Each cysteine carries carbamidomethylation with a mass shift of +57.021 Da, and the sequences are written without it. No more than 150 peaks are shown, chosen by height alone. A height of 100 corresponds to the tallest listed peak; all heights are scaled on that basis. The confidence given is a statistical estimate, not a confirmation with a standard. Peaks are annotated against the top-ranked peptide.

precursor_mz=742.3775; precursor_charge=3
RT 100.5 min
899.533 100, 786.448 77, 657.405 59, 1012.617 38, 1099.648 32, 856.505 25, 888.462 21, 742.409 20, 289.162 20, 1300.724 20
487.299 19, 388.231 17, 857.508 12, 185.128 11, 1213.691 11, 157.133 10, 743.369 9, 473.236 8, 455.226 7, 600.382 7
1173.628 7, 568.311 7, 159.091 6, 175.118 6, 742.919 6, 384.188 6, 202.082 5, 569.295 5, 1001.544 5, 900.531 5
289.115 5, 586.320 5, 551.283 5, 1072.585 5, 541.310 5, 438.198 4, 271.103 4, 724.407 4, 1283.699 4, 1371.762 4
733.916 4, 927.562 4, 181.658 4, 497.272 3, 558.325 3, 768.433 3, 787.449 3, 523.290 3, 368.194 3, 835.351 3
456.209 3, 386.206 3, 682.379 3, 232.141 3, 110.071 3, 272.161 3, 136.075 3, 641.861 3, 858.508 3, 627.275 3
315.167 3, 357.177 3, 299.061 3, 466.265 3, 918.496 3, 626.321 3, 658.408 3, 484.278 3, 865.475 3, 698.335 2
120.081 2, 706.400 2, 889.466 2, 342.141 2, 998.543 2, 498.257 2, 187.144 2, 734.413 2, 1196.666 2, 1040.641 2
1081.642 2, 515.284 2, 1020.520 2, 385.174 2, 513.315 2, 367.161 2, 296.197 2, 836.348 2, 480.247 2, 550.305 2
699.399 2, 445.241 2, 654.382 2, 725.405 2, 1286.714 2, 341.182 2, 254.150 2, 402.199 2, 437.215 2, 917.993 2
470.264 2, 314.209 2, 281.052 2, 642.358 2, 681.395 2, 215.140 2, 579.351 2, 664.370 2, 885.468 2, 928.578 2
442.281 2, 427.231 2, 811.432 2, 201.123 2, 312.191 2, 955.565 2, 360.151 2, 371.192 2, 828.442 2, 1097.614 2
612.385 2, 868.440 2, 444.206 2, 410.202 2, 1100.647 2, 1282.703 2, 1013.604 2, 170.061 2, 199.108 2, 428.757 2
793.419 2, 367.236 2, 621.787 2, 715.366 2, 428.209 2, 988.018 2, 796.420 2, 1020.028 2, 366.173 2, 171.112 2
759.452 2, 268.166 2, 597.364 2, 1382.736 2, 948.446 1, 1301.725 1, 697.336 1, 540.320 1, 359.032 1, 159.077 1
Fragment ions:
ion	m/z
y1	175.118
y4	442.281
y5	513.315
y6	612.385
y7	759.452
y8	856.505
y8^2	428.757
y9	955.565
y17^2	917.993
y19^2	1020.028
y19-CH4SO^2	988.018
b11-NH3^2	627.275
immonium H	110.071
immonium F	120.081
immonium W	159.091
y8 13C	857.508
y8 13C2	858.508
y17^2 13C	918.496
Best hit: WGM[+15.9949]GSLQEIDHVPFVAPVAR [0.90]
Modifications: oxidation on M3
Chemical formula: C101H153N27O28S
Calculated monoisotopic mass: 2224.1099 Da
Precursor mass error: +0.3 ppm
Explained intensity: 9%
Bond coverage: 9 of 19
Observed mass: 2224.111 Da
Further peaks fit a co-eluting peptide: LASNSLLEGLVVGGR, charge 2, m/z 742.93; its peaks: b2 185.128, y2 232.141, b3 272.161, y3 289.162, b4 386.206, y4 388.231, b5 473.236, y5 487.299, b6 586.320, y6 600.382, y7 657.405, b7 699.399, y8 786.448, b8 828.442, b9 885.468, y9 899.533, y10 1012.617, b11 1097.614, y11 1099.648, y12 1213.691, y13 1300.724, y14 1371.762

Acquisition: Species: Mycobacterium tuberculosis H37Rv. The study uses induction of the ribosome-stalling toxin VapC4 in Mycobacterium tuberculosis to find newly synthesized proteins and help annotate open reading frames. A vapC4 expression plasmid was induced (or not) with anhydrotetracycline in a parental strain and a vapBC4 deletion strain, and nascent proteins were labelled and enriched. Protein digestion was performed with trypsin. Instrument: Orbitrap Eclipse.